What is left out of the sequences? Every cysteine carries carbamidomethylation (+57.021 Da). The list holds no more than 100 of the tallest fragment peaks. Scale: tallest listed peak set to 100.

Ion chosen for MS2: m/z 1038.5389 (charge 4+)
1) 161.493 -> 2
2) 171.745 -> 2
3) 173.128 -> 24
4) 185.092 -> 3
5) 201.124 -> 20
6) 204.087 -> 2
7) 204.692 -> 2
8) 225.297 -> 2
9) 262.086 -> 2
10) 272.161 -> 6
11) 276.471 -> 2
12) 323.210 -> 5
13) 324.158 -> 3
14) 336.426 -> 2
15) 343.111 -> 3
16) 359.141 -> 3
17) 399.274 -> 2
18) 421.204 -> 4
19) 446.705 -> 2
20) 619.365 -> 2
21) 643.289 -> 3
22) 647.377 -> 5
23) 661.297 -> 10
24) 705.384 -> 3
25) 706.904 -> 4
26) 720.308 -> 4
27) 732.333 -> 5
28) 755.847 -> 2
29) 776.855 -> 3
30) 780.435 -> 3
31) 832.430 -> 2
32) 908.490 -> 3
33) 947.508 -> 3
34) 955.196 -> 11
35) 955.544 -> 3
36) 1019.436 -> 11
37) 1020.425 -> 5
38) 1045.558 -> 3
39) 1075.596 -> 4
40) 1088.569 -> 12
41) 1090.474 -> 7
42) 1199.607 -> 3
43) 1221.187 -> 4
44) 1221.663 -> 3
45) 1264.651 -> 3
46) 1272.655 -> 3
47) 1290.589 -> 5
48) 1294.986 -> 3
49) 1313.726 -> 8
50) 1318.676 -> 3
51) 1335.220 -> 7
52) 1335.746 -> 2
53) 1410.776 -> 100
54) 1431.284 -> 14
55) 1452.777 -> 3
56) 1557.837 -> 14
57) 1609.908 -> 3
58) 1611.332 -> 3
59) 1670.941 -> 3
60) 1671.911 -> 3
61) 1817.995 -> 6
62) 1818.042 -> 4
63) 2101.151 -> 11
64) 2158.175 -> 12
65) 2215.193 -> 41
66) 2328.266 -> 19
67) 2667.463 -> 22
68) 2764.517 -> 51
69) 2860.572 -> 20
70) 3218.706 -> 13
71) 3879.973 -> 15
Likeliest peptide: TVAPSTCSKPTCPPPELLGGPSVFIFPPKPK[Formyl]DTLMISR
Estimated probability: 0.35
Labelled peaks:
173.13 a2
185.09 int. PS
201.12 b2
262.09 int. TC
272.16 b3
323.21 int. PPK
324.16 int. PPE
359.14 int. PTC
619.37 y5
647.38 int. PPPELL
661.30 int. PSTCSK
1088.57 y9
1221.19 y22 2+
1290.59 b12
1313.73 y11
1410.78 y12
1431.28 y26 2+
1557.84 y13
1670.94 y14
1818.00 y15
2101.15 y18
2158.18 y19
2215.19 y20
2328.27 y21
2667.46 y24
2764.52 y25
3879.97 y35

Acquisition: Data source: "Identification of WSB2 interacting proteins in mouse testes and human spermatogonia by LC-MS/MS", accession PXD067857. Organisms in this study: Homo sapiens and Mus musculus. The sample: material: spermatogonia cell line lysate; treatment: anti-WSB2 pull-down. enzyme=trypsin. For these measurements the instrument was Orbitrap Fusion Lumos. These are deconvoluted peaks, so an ion of higher charge, the precursor included, can appear at its 1+ m/z.